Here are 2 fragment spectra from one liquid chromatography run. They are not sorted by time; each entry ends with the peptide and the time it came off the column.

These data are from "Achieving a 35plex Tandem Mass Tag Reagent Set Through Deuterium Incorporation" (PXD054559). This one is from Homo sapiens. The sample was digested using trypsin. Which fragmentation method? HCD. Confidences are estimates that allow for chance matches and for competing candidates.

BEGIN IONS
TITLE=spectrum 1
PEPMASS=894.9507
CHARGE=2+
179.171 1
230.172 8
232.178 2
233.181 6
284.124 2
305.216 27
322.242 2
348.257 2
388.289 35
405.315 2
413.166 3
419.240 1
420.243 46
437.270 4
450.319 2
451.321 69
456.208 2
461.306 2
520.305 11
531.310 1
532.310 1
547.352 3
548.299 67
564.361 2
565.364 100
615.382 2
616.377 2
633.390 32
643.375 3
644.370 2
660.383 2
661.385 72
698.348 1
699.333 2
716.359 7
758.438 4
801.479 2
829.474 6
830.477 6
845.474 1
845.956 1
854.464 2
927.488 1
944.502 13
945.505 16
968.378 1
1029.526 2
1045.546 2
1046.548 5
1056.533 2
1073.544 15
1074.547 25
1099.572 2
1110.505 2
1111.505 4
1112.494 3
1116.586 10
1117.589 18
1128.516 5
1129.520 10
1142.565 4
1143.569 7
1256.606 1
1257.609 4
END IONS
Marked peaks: internal-PAD at 284.12 | whole tag at 305.22 | internal-PADE at 413.17 | b1 at 420.24 | y1 at 451.32 | a2 at 520.31 | y2-H2O at 547.35 | b2 at 548.30 | y2 at 565.36 | a3 at 633.39 | b3-H2O at 643.38 | b3 at 661.39 | y3-H2O at 698.35 | y3-NH3 at 699.33 | y3 at 716.36 | b4 at 758.44 | a5 at 801.48 | b5 at 829.47 | b5 M+1 at 830.48 | b6 at 944.50 | a7 at 1045.55 | b7 at 1073.54 | y7-H2O at 1110.51 | y7 at 1128.52
Suggested sequence: (+304.21)-DQLPADEC(+47.98)NK(+304.21)
Estimated probability: 0.90
Close rivals: -
RT: 25.7 min

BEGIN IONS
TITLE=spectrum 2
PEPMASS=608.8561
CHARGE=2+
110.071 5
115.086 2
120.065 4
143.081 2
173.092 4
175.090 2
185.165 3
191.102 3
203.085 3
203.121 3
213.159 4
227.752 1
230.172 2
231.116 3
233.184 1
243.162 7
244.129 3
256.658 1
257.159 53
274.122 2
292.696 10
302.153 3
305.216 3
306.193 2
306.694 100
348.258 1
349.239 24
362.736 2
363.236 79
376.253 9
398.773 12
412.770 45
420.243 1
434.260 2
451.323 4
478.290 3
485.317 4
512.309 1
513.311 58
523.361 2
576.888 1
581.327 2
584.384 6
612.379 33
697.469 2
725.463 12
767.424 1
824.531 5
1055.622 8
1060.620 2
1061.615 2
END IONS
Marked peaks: Imm-H at 110.07 | internal-AA-CO at 115.09 | y1 at 120.07 | internal-AA at 143.08 | y2-H2O at 173.09 | internal-MA-CO at 175.09 | internal-VI-CO at 185.17 | y2 at 191.10 | internal-MA at 203.09 | internal-VM-CO at 203.12 | internal-VI at 213.16 | internal-VM at 231.12 | y3-H2O at 244.13 | internal-MAA at 274.12 | internal-VMA at 302.15 | whole tag at 305.22 | a1 at 348.26 | b4++ at 363.24 | b1 at 376.25 | b5++ at 412.77 | b6++ at 478.29 | a2 at 485.32 | b2 at 513.31 | a3 at 584.38 | b3 at 612.38 | a4 at 697.47 | b4 at 725.46 | b5 at 824.53
Suggested sequence: (+304.21)-AHVIVMAAT
Estimated probability: 0.99
Close rivals: -
RT: 34.5 min